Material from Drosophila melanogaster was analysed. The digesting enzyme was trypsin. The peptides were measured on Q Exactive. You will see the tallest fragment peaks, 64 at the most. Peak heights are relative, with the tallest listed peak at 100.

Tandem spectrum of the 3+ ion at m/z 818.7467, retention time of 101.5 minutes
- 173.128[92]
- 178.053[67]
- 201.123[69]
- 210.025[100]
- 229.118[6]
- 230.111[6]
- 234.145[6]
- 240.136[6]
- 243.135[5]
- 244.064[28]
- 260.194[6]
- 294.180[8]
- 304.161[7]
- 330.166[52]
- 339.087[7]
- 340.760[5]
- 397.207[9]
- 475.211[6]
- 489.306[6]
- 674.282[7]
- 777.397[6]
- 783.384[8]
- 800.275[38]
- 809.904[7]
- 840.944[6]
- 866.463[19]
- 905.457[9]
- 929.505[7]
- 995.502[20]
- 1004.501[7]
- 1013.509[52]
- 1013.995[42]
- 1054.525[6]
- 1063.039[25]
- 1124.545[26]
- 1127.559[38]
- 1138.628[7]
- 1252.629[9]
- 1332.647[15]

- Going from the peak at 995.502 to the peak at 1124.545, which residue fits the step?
  The separation is 129.043, consistent with glutamate (E) at residue mass 129.043.

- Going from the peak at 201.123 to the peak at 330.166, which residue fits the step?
  The two peaks differ by 129.043; this matches glutamate (E), residue mass 129.043.

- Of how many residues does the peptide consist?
  21 residues.

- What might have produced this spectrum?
  SLEVSEEKATQKEETFETQIK
Reliability: 99%

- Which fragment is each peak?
  a(2) (173.128) | b(2) (201.123) | int(EV) (229.118) | int(TQ) (230.111) | int(LE) (243.135) | y(2) (260.194) | b(3) (330.166) | y(4) (489.306) | y(14)++ (840.944) | y(7) (866.463) | y(15)++ (905.457) | y(8) (995.502) | y(17)-H2O++ (1004.501) | y(17)++ (1013.509) | y(18)-NH3++ (1054.525) | y(18)++ (1063.039) | y(9) (1124.545) | y(19)++ (1127.559) | y(10) (1252.629)

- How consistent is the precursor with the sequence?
  Referenced to the computed m/z of 818.7464, the error is +0.4 ppm.

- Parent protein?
  Isoform A of Tropomyosin-1, isoforms 9A/A/B (Tm1, P06754-2), residues 174 to 194; number of other genes with the same peptide: 1.

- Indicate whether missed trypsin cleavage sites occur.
  Yes, 2; the enzyme did not cut after K8 and K12.